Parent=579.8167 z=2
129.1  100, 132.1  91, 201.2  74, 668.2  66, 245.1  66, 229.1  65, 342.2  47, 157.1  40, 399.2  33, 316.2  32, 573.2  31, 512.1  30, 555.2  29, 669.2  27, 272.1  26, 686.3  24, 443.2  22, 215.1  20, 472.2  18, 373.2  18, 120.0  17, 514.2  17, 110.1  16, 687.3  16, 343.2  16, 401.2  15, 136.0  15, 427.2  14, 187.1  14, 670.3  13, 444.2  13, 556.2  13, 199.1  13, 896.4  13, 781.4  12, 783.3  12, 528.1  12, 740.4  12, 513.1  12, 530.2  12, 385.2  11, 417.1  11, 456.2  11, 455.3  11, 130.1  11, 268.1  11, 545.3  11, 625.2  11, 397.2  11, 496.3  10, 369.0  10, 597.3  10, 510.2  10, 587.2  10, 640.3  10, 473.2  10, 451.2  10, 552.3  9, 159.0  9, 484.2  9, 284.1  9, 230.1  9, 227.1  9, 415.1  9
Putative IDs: {"GVDEATIIDIL": "99%"}
Error: +0.8 ppm
Explained intensity: 47%
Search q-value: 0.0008
Organism: Homo sapiens
Peptide ends: one end was not made by the enzyme
Peak labels: 132.1 [y1], 245.1 [y2], 157.1 [b2], 272.1 [b3], 401.2 [b4], 472.2 [b5], 573.2 [b6], 686.3 [b7], 342.2 [y3-H2O], 455.3 [y4-H2O], 555.2 [b6-H2O], 668.2 [b7-H2O], 781.4 [b8-H2O], 896.4 [b9-H2O], 129.1 [a2], 373.2 [a4], 556.2 [b6-H2O isotope], 669.2 [b7-H2O isotope]

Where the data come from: The sample analysed here came from Homo sapiens. Sample details: material: cervical cytology cells (ThinPrep liquid-based sample); method: Orbitrap Fusion Lumos, DDA. The digesting enzyme was trypsin. Fragment m/z values are accurate only to about 0.5.